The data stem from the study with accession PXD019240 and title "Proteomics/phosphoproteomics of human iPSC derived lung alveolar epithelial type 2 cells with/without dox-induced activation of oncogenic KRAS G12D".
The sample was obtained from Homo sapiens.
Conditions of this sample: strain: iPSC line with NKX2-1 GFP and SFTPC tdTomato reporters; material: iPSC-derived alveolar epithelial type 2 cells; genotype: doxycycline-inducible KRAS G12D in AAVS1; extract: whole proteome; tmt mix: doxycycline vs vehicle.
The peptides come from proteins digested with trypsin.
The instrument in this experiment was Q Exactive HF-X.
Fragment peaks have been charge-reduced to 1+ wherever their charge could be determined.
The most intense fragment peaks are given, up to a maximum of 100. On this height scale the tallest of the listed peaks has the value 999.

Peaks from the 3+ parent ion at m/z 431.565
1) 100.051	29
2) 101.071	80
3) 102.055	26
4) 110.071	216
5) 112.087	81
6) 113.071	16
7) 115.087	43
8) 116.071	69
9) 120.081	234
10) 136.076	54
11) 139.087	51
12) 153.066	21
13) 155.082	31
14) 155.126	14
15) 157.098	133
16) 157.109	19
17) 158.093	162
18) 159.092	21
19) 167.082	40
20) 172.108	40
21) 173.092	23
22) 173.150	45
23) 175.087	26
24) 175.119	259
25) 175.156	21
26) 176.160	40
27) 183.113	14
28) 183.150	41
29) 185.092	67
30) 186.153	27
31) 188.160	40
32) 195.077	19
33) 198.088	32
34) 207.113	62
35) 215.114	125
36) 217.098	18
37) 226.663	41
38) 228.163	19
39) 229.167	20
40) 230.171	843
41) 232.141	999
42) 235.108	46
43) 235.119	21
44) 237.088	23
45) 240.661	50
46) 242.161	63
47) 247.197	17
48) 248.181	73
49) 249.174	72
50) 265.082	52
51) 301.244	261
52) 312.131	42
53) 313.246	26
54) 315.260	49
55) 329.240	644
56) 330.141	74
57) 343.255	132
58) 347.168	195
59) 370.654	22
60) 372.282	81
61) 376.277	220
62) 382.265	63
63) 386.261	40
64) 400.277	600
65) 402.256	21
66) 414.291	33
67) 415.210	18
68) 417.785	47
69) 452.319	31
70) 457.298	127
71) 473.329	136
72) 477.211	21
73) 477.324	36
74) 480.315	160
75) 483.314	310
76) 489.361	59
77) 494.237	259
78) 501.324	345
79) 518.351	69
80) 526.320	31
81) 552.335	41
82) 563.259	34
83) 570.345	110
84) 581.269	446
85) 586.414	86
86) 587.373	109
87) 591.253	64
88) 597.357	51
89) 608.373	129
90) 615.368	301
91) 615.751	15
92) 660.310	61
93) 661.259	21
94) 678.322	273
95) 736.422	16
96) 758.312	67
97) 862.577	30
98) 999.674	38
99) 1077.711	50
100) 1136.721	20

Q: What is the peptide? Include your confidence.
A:
- [+229.1629]-VATNPSFDGR (99%)

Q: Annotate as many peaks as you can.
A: y1 +R at 175.12 | y2 +G at 232.14 | y3 +D at 347.17 | y4 +F at 494.24 | y5 +S at 581.27 | y6 +P at 678.32 | b1 +[+229.1629]-V at 329.24 | b2 +A at 400.28 | b3 +T at 501.32 | b4 +N at 615.37 | y1-H2O at 157.11 | y1-NH3 at 158.09 | y2-NH3 at 215.11 | y3-NH3 at 330.14 | y4-NH3 at 477.21 | y5-H2O at 563.26 | y6-H2O at 660.31 | b2-H2O at 382.27 | b3-H2O at 483.31 | b4-H2O at 597.36 | a1 at 301.24 | a2 at 372.28 | a3 at 473.33 | a4 at 587.37 | internal AT-H2O at 155.08 | internal PS-CO at 157.10 | internal PS-H2O at 167.08 | internal AT at 173.09 | internal PS at 185.09 | internal SF-CO at 207.11 | internal SF-H2O at 217.10 | internal SF at 235.11 | imm. R-NH3 at 112.09 | imm. F at 120.08 | cleaved tag at 230.17